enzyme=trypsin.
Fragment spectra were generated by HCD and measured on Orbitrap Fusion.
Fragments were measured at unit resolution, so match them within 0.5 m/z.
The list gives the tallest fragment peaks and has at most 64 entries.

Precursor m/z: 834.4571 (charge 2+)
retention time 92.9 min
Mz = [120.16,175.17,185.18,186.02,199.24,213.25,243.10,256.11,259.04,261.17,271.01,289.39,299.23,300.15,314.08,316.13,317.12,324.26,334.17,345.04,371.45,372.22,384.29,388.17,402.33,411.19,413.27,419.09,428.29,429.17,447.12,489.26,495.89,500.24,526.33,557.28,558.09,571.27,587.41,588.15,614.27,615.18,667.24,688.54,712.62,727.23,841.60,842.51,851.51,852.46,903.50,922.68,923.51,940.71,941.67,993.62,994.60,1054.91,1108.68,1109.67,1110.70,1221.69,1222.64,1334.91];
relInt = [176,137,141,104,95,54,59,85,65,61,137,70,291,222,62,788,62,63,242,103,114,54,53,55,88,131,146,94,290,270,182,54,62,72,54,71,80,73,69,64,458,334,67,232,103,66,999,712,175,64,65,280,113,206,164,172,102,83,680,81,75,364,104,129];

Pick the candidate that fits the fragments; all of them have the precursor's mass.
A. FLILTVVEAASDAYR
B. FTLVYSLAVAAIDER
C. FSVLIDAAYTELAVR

C; FSVLIDAAYTELAVR. b and y ions with a match: 3 for A, 3 for B and 12 for C.

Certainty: very strong
Peak annotations:
175.17 y1
316.13 b3-H2O
334.17 b3
587.41 y5
688.54 y6
851.51 y7
852.46 y7 isotope
922.68 y8
923.51 y8 isotope
993.62 y9
994.60 y9 isotope
1108.68 y10
1109.67 y10 isotope
1221.69 y11
1222.64 y11 isotope
1334.91 y12